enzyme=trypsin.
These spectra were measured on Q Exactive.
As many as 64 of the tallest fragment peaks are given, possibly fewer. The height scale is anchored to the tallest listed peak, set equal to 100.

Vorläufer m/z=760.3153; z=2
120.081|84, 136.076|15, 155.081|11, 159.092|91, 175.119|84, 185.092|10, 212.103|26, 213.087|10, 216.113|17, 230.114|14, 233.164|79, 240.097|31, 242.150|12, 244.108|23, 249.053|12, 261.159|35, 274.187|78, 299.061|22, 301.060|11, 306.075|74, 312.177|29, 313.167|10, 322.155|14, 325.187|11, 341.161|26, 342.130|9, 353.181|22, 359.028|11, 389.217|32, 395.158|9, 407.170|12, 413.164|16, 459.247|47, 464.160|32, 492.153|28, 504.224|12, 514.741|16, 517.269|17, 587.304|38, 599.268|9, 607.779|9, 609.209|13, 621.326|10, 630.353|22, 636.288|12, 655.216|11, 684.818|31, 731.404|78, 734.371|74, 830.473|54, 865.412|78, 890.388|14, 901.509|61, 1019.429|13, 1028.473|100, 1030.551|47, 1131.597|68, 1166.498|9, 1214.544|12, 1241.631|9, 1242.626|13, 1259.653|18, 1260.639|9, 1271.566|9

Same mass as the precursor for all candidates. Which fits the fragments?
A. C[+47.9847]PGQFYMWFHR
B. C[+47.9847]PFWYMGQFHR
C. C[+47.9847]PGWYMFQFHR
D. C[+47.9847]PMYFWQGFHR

C = C[+47.9847]PGWYMFQFHR.

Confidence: fairly confident, 90%
Labelled peaks: Imm-F = 120.081 | Imm-Y = 136.076 | internal PG = 155.081 | Imm-W = 159.092 | y1 = 175.119 | internal GW-28 = 216.113 | internal GW = 244.108 | b2 = 249.053 | b3 = 306.075 | y2 = 312.177 | internal PGW = 341.161 | internal GWY = 407.170 | y3 = 459.247 | a4 = 464.160 | b4 = 492.153 | internal PGWY = 504.224 | y7^2 = 514.741 | y4 = 587.304 | y8-17^2 = 599.268 | y8^2 = 607.779 | y9^2 = 636.288 | b5 = 655.216 | y10^2 = 684.818 | y5 = 734.371 | y6 = 865.412 | y7 = 1028.473 | y8 = 1214.544 | y9 = 1271.566